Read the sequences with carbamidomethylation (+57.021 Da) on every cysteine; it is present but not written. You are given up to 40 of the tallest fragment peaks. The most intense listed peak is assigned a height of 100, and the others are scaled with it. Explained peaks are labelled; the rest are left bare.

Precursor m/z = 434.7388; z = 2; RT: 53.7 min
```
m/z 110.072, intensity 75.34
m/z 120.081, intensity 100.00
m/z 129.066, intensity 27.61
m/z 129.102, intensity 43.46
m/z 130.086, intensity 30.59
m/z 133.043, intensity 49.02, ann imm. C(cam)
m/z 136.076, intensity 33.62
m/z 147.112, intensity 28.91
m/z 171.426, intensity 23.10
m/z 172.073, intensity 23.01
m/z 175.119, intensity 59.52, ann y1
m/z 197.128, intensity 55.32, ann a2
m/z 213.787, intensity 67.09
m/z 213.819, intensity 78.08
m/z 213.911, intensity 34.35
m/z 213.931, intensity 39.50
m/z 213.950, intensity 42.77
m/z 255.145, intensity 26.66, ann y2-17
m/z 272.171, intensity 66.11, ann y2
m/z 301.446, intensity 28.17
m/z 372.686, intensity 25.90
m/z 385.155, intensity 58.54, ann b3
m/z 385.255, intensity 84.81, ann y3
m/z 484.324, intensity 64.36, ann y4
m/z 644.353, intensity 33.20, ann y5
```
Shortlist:
  [Gln->pyro-Glu]-QICVLPR | very high
Calculated mass: 867.4637 Da
Intensity explained: 41%
Organism: Danio rerio
Observed mass: 867.463 Da
Order taken from the database: Q1-I2

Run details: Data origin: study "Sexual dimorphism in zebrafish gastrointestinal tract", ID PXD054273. This one is from Danio rerio. Experimental condition: material: gastrointestinal tract. Digested with trypsin. The peptide ions were fragmented by HCD; the mass spectrometer was Q Exactive HF.